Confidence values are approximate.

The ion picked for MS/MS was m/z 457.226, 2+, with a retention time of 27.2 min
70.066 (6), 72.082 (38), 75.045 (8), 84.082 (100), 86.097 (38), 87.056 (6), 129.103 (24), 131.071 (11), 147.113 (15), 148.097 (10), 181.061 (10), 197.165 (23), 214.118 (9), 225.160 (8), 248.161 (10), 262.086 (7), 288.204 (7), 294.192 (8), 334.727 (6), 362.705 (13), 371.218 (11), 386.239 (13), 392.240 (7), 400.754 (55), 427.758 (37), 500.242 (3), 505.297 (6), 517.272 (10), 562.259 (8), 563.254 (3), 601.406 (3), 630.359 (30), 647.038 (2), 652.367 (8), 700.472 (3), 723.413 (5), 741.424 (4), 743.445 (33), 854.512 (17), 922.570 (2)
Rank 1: NM[+15.9949]FTGVTK
Reliability: 98%
Formula: C39H64N10O13S
Intensity explained: 37%
Bond coverage: 4 of 7
Protein: 60S ribosomal protein L6, putative (PF3D7_1323100, Q8IE85)
Position in protein: 78-85
Protein's organism: Plasmodium falciparum
Measured neutral mass: 912.437 Da
Peak labels:
y(1) +K: 147.113
y(2) +T: 248.161
y(5) +TGV: 505.297
y(6) +F: 652.367
b(2) +NM[+15.9949]: 262.086
y(1)-H2O: 129.103
y(4)-H2O: 386.239
a(1): 87.056
imm V: 72.082
imm K-NH3: 84.082

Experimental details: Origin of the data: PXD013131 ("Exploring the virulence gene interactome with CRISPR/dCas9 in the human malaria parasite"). Species: Plasmodium falciparum 3D7. Experimental condition: strain: 3D7. Proteolysis: trypsin. These are HCD spectra acquired on Q Exactive HF-X.